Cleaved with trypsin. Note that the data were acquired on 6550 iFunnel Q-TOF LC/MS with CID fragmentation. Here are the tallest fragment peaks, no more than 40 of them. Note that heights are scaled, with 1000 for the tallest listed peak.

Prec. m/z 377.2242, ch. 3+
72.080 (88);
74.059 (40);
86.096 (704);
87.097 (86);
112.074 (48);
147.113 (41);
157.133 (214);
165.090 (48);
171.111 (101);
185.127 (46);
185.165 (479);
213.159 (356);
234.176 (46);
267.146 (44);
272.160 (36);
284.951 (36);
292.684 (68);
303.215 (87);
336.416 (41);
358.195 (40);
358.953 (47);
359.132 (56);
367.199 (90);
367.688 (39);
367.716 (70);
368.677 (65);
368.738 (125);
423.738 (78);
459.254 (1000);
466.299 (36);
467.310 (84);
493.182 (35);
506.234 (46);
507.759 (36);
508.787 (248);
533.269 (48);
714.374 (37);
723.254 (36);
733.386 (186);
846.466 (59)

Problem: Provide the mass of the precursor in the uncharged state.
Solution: Taking the proton mass 1.00728 off the m/z and then multiplying by 3 gives 1128.651 Da.

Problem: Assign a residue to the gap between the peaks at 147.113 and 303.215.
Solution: Delta = 156.102; match: arginine (R) (residue mass 156.101).

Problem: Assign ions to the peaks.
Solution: y1 +K at 147.113; y1++ at 74.059; y2 +R at 303.215; y4 +DD at 533.269; y6 +SL at 733.386; y6++ at 367.199; y7 +I at 846.466; y7++ at 423.738; y8++ +A at 459.254; y9++ +V at 508.787; b2 +IV at 213.159; y6-H2O++ at 358.195; b5-H2O at 466.299; a2 at 185.165; internal-AI-CO at 157.133; internal-VA at 171.111; internal-AI at 185.127; internal-AIS at 272.160; Imm-V at 72.080; Imm-L/I at 86.096

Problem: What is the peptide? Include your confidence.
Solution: IVAISLDDRK - 99%

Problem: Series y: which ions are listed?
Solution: y1, y2, y4, y6, y7, y8 and y9.